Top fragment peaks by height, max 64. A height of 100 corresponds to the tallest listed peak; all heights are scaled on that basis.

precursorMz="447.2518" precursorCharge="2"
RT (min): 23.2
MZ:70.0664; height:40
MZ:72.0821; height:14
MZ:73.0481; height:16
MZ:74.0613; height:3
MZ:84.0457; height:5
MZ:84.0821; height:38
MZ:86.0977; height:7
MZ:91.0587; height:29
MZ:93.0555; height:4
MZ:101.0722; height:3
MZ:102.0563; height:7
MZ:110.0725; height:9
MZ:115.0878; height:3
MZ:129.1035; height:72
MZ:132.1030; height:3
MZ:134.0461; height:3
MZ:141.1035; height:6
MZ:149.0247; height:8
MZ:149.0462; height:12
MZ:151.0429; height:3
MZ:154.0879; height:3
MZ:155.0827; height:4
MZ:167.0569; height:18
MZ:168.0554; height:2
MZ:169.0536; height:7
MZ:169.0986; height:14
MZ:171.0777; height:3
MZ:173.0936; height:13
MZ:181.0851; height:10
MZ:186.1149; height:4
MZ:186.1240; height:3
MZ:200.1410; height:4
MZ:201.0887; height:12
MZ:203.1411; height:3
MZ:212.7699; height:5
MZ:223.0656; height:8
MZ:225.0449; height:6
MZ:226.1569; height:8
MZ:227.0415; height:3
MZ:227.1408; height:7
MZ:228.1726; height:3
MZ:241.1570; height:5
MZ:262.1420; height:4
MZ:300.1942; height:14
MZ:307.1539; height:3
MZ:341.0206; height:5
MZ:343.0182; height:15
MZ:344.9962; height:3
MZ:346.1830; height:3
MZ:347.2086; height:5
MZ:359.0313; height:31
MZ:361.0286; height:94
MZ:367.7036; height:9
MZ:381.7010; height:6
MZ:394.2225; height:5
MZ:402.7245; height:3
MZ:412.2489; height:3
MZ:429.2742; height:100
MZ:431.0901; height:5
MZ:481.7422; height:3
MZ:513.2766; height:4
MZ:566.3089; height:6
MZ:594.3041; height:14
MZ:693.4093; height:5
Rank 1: AEAKGHPAL 98%
Chemical formula: C39H64N12O12; Mass error: +13.8 ppm; Intensity explained: 25%; Protein: Intraflagellar transport protein 172 homolog (IFT172, Q9UG01); Organism: Homo sapiens; Order not shown by the fragments: A1-E2, A3-H6
Ion assignments: 70.0664 P immonium; 84.0457 E-H2O immonium; 84.0821 K-NH3 immonium; 86.0977 L/I immonium; 102.0563 E immonium; 110.0725 H immonium; 132.1030 y1; 173.0936 a2; 201.0887 b2; 203.1411 y2; 300.1942 y3; 346.1830 b7++; 347.2086 y7++; 381.7010 b8++; 402.7245 y8-H2O++; 566.3089 a6; 594.3041 b6; 693.4093 y7

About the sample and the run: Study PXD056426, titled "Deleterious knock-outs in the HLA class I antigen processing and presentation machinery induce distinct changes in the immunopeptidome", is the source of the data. Sample: Homo sapiens. Experimental condition: strain: HAP1; material: cultured cells; extract: HLA class I immunopeptides (W6/32 immunoprecipitation). The peptides were not produced by a protease digestion step. Acquisition: HCD on Q Exactive HF.